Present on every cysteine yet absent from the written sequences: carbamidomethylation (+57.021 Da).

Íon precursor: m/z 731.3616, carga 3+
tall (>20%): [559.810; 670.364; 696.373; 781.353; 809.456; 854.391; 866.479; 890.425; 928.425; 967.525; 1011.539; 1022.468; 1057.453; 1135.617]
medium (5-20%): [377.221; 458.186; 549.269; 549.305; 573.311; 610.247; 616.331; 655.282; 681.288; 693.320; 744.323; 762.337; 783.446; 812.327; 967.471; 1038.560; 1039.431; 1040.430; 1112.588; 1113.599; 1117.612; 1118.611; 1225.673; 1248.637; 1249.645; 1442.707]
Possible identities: {"VFSNTGSSYNPATGIFTAMVK": 0.99}
Formula: C98H150N24O31S | Theoretical neutral mass: 2191.0620 Da | Precursor error: +0.5 ppm | Intensity explained: 46% | Bonds covered: 10 of 20 | Precursor neutral mass: 2191.063 Da | Residues whose order the peaks leave open: V1-T5, G6-S7, S8-N10, T17-A18, M19-K21
Peak identities:
- 377.221: y3 +MVK
- 549.305: y5 +TA
- 696.373: y6 +F
- 809.456: y7 +I
- 866.479: y8 +G
- 967.525: y9 +T
- 1038.560: y10 +A
- 1135.617: y11 +P
- 549.269: b5
- 693.320: b7 +GS
- 1057.453: b10 +SYN
- 1117.612: y11-18
- 616.331: y12-18^2
- 762.337: b8-18
- 1040.430: b10-17
- 1118.611: y11-18 isotope
Further peaks fit a co-eluting peptide: NVEDVPAEIITPMIPAQGAAR [z=3] - b4 458.186, y6 573.311, y7 670.364, y8 783.446, b8 854.391, b9 967.471, y10 1011.539, y11 1112.588, y12 1225.673

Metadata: Proteolysis was carried out with trypsin. Acquisition instrument: timsTOF Pro.